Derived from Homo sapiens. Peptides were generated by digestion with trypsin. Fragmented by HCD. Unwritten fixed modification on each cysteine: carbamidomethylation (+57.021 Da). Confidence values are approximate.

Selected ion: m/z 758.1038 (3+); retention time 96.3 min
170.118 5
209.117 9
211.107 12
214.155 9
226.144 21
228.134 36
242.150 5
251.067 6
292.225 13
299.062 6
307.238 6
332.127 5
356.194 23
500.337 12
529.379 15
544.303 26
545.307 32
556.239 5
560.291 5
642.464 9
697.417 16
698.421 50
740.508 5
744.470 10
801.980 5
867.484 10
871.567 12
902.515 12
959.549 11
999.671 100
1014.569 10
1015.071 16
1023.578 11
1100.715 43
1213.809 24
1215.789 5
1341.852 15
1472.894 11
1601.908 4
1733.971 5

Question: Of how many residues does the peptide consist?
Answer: Peptide length = 19 residues.

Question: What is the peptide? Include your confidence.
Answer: VQQIAMEMQLTPFLILLRK
How sure: confident

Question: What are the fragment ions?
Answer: b2-NH3 = 211.107, internal QI-CO = 214.155, b2 = 228.134, internal QI = 242.150, internal AME = 332.127, b3 = 356.194, y8(2+) = 500.337, y4 = 529.379, y5 = 642.464, y15(2+) = 902.515, y8 = 999.671, y17-NH3(2+) = 1014.569, y17-NH3(2+) M+1 = 1015.071, y9 = 1100.715, y10 = 1213.809, y11 = 1341.852, y12 = 1472.894